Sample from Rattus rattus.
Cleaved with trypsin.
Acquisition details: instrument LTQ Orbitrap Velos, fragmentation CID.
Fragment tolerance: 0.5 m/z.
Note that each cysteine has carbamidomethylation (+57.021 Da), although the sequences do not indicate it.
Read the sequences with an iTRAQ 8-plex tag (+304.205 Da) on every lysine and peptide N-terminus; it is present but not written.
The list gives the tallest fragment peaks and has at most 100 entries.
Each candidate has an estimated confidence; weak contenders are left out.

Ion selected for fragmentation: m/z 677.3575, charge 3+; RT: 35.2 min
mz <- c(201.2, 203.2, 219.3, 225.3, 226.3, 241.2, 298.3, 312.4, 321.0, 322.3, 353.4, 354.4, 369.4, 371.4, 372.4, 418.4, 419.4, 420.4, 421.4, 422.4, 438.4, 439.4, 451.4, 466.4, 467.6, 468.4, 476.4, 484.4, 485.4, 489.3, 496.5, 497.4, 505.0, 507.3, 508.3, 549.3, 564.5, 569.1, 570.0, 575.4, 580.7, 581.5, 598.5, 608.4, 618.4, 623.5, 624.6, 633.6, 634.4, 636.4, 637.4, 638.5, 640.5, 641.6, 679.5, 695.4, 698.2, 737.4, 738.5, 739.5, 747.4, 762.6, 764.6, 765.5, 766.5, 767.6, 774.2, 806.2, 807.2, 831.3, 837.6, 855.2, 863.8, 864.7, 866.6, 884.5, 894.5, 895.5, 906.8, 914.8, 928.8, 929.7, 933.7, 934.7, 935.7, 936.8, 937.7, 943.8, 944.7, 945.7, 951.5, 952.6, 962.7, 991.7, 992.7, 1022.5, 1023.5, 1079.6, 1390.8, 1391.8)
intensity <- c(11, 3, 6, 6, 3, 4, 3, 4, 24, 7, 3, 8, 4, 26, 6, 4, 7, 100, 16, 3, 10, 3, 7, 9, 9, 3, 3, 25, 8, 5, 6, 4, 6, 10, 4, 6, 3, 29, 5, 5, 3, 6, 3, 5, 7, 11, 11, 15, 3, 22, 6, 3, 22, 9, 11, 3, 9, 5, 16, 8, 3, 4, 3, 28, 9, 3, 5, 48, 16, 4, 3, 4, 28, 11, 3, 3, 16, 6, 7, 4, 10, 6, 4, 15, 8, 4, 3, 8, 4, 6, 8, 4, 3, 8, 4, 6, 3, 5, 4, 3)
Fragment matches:
  371.4 y3+ +PVR
  484.4 y4+ +L
  640.5 y5+ +R
  321.0 y5++
  505.0 y9++
  569.1 y11++ +GA
  633.6 y12++ +E
  698.2 y13++ +E
  762.6 y14++ +E
  806.2 y15++ +S
  420.4 b1+ +D
  507.3 b2+ +S
  636.4 b3+ +E
  765.5 b4+ +E
  894.5 b5+ +E
  951.5 b6+ +G
  1022.5 b7+ +A
  1079.6 b8+ +G
  1390.8 b11+ +PVD
  928.8 b15++
  354.4 y3-NH3+
  466.4 y4-H2O+
  623.5 y5-NH3+
  738.5 y6-NH3+
  837.6 y7-NH3+
  934.7 y8-NH3+
  991.7 y9-NH3+
  489.3 b2-H2O+
  618.4 b3-H2O+
  747.4 b4-H2O+
  608.4 a3+
  372.4 y3+ M+1
  421.4 b1+ M+1
  485.4 y4+ M+1
  508.3 b2+ M+1
  637.4 b3+ M+1
  641.6 y5+ M+1
  739.5 y6-NH3+ M+1
  766.5 b4+ M+1
  895.5 b5+ M+1
  935.7 y8-NH3+ M+1
  952.6 b6+ M+1
  992.7 y9-NH3+ M+1
  1023.5 b7+ M+1
  1391.8 b11+ M+1
Best match: DSEEEGAGPVDRLPVR
Confidence: 0.90
Mods: only the fixed ones
Chemical formula: C78[13C]7H140N25[15N]O31
Explained intensity: 66%
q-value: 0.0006
Precursor neutral mass: 2029.051 Da